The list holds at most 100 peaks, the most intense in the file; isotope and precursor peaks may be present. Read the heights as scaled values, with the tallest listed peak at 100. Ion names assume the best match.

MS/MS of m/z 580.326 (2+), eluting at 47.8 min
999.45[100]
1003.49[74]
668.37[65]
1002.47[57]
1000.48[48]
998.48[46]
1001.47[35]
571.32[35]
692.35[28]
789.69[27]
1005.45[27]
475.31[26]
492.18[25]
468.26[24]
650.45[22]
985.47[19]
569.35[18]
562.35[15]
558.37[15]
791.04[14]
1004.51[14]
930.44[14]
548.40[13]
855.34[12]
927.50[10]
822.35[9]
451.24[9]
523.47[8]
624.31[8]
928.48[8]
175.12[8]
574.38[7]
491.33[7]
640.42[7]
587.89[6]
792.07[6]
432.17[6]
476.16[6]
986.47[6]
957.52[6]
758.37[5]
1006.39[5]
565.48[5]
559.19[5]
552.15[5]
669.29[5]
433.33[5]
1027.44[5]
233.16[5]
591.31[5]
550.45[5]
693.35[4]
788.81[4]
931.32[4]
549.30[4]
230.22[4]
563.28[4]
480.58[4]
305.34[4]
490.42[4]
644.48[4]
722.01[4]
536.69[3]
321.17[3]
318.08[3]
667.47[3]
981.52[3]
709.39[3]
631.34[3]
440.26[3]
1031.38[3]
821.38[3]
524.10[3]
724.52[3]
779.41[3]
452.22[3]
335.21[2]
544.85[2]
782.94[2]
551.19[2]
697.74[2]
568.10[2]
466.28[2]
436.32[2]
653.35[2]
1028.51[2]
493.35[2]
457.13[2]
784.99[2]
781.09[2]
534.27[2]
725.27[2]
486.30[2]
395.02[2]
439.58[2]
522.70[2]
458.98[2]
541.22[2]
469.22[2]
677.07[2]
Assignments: 175.12: y1 +R; 492.18: y4 +PGY; 591.31: y5 +V; 692.35: y6 +T; 468.26: b1 +[+304.2071]-Y; 569.35: b2 +T; 668.37: b3 +V; 822.35: b5 +PG; 985.47: b6 +Y; 321.17: y2-NH3; 650.45: b3-H2O; 440.26: a1; 541.22: a2; 640.42: a3; 957.52: a6; 571.32: prec-H2O 2+; 469.22: b1 13C; 493.35: y4 13C; 669.29: b3 13C; 693.35: y6 13C; 986.47: b6 13C
Top hit: [+304.2071]-YTVPGYR
Posterior probability: 0.98
Runners-up: none
Modified residues: a TMTpro tag on the N-terminus
Elemental formula: C48[13C]7H83N11[15N]2O14
Calculated mass: 1158.6358 Da
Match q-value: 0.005
Protein's organism: Homo sapiens
Measured neutral mass: 1158.637 Da
Residues whose order the peaks leave open: P4-G5

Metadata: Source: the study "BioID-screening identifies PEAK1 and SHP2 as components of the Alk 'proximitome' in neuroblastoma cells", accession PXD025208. Origin (species): Homo sapiens. The study used BioID proximity labelling to identify proteins near the receptor tyrosine kinase ALK in neuroblastoma cells. Cells expressing inducible ALK-BirA* fusions were stimulated with ALKAL ligands with or without the ALK inhibitor lorlatinib. Biotinylated proteins were pulled down and quantified by TMT multiplexing. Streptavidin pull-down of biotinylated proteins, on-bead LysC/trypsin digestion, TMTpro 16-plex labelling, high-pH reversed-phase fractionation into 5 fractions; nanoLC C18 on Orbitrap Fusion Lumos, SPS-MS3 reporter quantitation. Digestion was done with trypsin. Fragmentation: CID; instrument: Orbitrap Fusion Lumos. The fragment scans are low resolution (about ±0.5 m/z).